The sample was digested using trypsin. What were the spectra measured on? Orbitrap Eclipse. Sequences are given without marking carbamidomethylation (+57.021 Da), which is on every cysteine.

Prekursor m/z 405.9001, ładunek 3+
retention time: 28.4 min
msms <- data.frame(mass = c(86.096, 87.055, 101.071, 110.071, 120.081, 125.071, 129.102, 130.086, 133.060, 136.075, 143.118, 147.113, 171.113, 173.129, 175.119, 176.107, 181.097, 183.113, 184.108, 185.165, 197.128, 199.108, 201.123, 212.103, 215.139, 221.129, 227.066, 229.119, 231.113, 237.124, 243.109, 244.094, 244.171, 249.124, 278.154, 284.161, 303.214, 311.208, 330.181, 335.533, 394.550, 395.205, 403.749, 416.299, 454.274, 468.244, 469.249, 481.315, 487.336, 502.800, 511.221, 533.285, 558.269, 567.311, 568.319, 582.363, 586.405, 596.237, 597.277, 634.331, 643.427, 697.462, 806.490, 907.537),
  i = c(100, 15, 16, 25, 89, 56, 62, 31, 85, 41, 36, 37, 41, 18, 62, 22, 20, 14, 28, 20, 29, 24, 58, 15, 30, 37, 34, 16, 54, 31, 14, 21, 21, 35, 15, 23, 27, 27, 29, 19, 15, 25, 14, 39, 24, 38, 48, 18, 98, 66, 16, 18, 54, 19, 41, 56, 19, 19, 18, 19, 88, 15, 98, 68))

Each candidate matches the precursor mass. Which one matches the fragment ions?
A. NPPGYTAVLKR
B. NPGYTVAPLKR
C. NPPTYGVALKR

C (NPPTYGVALKR).

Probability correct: 99%
Identified fragments:
m/z 86.096: immonium L/I
m/z 87.055: a1+
m/z 136.075: immonium Y
m/z 175.119: y1+
m/z 184.108: a2+
m/z 212.103: b2+
m/z 244.171: y4++
m/z 303.214: y2+
m/z 335.533: y9+++
m/z 403.749: y7++
m/z 416.299: y3+
m/z 454.274: y8++
m/z 487.336: y4+
m/z 502.800: y9++
m/z 586.405: y5+
m/z 643.427: y6+
m/z 806.490: y7+
m/z 907.537: y8+